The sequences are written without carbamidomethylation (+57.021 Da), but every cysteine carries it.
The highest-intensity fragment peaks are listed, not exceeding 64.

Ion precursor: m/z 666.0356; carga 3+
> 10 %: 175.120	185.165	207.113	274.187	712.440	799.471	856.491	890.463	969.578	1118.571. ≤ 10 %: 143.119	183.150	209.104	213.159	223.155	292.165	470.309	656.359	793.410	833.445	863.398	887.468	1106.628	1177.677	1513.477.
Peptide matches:
1. AYKEDVLAHIGSPLIDVR	90%
Modifications: none
Molecular formula: C90H146N24O27
Intensity explained: 85%
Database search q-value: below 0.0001
Protein: Sulfurtransferase (NMQ05_08525, A0ACD4BAV4)
Measured neutral mass: 1995.085 Da
Residues whose order the peaks leave open: A1-L7, P13-D16
Fragment assignments:
mz,ion
175.12,y1
274.19,y2
712.44,y6
799.47,y7
856.49,y8
969.58,y9
1106.63,y10
1177.68,y11
890.46,b8
207.11,a2
185.17,VL-CO internal
209.10,AH internal
213.16,VL internal
292.17,YK internal

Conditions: The sample under study is from Microbacterium sp. Conditions of this sample: strain: HG3. Proteins were proteolysed with trypsin. Instrument for these spectra: Q Exactive HF.